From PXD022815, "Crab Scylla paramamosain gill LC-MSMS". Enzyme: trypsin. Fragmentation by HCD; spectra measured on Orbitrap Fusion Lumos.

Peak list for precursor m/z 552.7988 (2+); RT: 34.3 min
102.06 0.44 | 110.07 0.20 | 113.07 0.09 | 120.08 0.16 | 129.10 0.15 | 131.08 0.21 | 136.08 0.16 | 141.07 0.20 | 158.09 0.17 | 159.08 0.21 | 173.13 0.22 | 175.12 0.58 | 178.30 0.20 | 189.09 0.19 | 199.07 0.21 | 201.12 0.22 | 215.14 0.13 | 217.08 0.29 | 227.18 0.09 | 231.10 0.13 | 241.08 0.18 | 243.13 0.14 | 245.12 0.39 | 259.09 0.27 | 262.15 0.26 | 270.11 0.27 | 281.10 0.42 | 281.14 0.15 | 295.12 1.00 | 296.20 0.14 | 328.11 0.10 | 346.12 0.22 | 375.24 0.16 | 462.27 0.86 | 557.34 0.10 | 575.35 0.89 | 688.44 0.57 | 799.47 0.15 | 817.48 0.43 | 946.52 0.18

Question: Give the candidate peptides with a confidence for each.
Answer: ASEELLSISR
Confidence: 99%

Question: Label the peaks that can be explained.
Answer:
| m/z | ion |
|---|---|
| 102.06 | imm(E) |
| 131.08 | a2 |
| 141.07 | b2-H2O |
| 158.09 | y1-NH3 |
| 159.08 | b2 |
| 173.13 | int. LS-CO |
| 175.12 | y1 |
| 189.09 | int. SE-CO |
| 199.07 | int. SE-H2O |
| 201.12 | int. LS |
| 215.14 | int. EL-CO |
| 217.08 | int. SE |
| 227.18 | int. LL |
| 231.10 | int. EE-CO |
| 241.08 | int. EE-H2O |
| 243.13 | int. EL |
| 245.12 | y2-NH3 |
| 259.09 | int. EE |
| 262.15 | y2 |
| 270.11 | b3-H2O |
| 328.11 | int. SEE-H2O |
| 346.12 | int. SEE |
| 375.24 | y3 |
| 462.27 | y4 |
| 557.34 | y5-H2O |
| 575.35 | y5 |
| 688.44 | y6 |
| 799.47 | y7-H2O |
| 817.48 | y7 |
| 946.52 | y8 |

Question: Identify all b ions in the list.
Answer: b2.